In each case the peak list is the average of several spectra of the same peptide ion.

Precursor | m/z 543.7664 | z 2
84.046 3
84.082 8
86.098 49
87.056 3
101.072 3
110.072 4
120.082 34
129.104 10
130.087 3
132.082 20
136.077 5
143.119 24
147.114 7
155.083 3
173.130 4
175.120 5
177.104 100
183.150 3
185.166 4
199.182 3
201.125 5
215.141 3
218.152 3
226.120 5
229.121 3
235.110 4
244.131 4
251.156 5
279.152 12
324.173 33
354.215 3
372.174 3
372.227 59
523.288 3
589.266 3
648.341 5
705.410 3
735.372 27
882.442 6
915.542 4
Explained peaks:
147.114	y1
218.152	y2
372.227	y4
648.341	y6
735.372	y7
882.442	y8
129.104	y1-H2O
130.087	y1-NH3
201.125	y2-NH3
354.215	y4-H2O
177.104	a1
324.173	a2
155.083	internal-PG
226.120	internal-PGA
235.110	internal-FS
84.046	imm. E-H2O
84.082	imm. K-NH3
120.082	imm. F
Likeliest peptide: (+57.02)-FFSFEPGAK (prob. 99%)
Mods: carbamidomethylation on the N-terminus
Molecular formula: C53H71N11O14
Intensity explained: 65%
Species: Escherichia coli

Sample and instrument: In terms of species, the sample is from Escherichia coli. The data were collected using HCD fragmentation.